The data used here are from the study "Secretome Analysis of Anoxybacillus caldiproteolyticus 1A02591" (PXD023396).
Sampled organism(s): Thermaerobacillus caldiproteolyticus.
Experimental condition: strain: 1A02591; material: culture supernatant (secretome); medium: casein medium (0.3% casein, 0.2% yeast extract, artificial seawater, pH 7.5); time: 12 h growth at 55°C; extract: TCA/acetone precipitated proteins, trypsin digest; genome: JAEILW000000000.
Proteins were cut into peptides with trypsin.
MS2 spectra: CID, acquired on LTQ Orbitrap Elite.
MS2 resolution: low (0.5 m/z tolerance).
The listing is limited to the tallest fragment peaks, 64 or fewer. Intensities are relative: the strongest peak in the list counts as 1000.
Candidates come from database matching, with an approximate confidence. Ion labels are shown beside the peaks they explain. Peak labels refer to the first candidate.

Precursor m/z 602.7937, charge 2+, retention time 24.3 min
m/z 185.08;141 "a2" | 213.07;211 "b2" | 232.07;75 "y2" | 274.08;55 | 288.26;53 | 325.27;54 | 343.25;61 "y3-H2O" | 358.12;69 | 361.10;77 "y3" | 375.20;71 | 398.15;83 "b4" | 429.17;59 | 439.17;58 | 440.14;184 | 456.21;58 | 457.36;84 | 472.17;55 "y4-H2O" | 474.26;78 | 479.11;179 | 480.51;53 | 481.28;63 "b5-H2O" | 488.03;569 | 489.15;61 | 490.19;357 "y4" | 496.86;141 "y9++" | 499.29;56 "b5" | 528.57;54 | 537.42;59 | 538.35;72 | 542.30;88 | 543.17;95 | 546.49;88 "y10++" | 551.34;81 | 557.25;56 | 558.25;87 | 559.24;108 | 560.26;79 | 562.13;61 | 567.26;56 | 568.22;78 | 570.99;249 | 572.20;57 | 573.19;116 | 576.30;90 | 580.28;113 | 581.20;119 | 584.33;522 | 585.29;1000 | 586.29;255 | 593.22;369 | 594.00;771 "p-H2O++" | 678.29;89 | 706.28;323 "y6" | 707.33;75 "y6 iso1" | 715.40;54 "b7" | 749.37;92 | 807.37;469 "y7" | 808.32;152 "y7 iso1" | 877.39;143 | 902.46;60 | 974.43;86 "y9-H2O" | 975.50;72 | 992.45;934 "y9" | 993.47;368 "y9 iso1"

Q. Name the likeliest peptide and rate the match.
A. LVGQTTDEEGR - 0.99

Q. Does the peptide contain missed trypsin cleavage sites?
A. There are none.

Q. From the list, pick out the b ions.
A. b2, b4, b5 and b7.